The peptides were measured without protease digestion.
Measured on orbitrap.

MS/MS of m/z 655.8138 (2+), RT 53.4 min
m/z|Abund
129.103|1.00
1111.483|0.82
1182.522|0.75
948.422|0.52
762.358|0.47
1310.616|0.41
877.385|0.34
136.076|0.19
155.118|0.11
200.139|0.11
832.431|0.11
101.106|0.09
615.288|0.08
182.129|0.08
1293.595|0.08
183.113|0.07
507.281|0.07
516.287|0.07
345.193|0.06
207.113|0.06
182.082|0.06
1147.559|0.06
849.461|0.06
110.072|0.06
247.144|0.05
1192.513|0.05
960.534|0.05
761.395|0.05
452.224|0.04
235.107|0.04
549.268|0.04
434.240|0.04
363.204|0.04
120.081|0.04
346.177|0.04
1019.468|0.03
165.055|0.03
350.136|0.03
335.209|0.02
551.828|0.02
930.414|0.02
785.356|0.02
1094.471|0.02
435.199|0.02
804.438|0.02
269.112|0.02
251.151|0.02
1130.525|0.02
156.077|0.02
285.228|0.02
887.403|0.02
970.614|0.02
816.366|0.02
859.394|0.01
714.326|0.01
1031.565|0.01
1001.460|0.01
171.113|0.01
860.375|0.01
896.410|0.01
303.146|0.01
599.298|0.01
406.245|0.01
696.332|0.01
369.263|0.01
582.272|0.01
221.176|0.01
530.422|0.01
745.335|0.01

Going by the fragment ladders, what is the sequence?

Precursor: m/z 655.8138; charge: 2+; neutral mass: 1309.613 Da.

The y ions, taken from the C-terminus, build up from water plus a proton (19.018):
y1 182.082: +163.064 = Y
y3 452.224: +270.142 = possibly N + R
y4 615.288: +163.064 = Y
y5 762.358: +147.070 = F
y6 877.385: +115.027 = D
y7 948.422: +71.037 = A
y8 1111.483: +163.061 = Y
y9 1182.522: +71.039 = A
Last y ion to MH+: 128.10 = K

b ions, from the N-terminus, starting at a proton (1.007):
b2 200.139: +199.132 = possibly A + K
b3 363.204: +163.065 = Y
b4 434.240: +71.036 = A
b5 549.268: +115.028 = D
b6 696.332: +147.064 = F
b7 859.394: +163.062 = Y
Mass difference, last b ion to MH+ minus H2O: 433.22 = an unread stretch

So far the sequence reads KAYADFY[270.142 Da]Y, with masses in place of the unread parts.

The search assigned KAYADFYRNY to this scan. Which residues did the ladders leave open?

The gap of 270.142 is RN, calculated 270.144.
Total: 1309.609 Da calculated, 1309.613 Da from the precursor.

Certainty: 99%
Marked peaks: {"y8": 1111.483, "y9": 1182.522, "y7": 948.422, "y5": 762.358, "parent": 1310.616, "y6": 877.385, "immonium Y": 136.076, "b2": 200.139, "a1": 101.106, "y4": 615.288, "b2-H2O": 182.129, "b2-NH3": 183.113, "b3-H2O": 345.193, "internal AY-CO": 207.113, "y1": 182.082, "y3": 452.224, "internal AY": 235.107, "b5": 549.268, "b4": 434.240, "b3": 363.204, "immonium F": 120.081, "b3-NH3": 346.177, "internal YAD": 350.136, "a3": 335.209, "y7-H2O": 930.414, "y8-NH3": 1094.471, "y3-NH3": 435.199, "b7": 859.394, "a4": 406.245, "b6": 696.332, "internal DFYR": 582.272, "y5-NH3": 745.335}